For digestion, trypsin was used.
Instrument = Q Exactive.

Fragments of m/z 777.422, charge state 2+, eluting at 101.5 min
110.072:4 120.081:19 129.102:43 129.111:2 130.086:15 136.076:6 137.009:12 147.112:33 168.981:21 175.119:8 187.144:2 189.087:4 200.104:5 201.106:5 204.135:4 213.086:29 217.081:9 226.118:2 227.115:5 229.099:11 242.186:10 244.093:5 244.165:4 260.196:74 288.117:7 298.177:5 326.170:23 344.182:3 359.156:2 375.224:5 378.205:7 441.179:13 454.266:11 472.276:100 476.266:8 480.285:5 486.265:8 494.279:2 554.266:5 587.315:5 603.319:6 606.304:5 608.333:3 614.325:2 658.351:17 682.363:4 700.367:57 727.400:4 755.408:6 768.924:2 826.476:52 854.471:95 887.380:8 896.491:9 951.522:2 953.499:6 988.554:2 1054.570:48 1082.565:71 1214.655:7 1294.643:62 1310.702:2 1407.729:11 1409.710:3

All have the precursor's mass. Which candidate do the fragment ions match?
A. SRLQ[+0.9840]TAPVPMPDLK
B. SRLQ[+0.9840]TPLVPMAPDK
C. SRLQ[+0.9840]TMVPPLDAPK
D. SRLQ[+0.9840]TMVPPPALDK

Best fit: A

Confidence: very high
Fragment annotation: {"129.102": "y1-H2O", "130.086": "y1-NH3", "147.112": "y1", "201.106": "internal PM-CO", "213.086": "internal PD", "227.115": "b2-NH3", "229.099": "internal PM", "242.186": "y2-H2O", "260.196": "y2", "326.170": "internal PDL", "344.182": "internal LQ[+0.9840]T", "375.224": "y3", "378.205": "b7²⁺", "441.179": "internal PMPD", "454.266": "y4-H2O", "472.276": "y4", "476.266": "b9²⁺", "486.265": "b4", "554.266": "internal PMPDL", "587.315": "b5", "603.319": "y5", "658.351": "b6", "682.363": "y6-H2O", "700.367": "y6", "755.408": "b7", "826.476": "a8", "854.471": "b8", "896.491": "y8", "951.522": "b9", "1054.570": "a10", "1082.565": "b10", "1294.643": "b12", "1310.702": "y12", "1407.729": "b13"}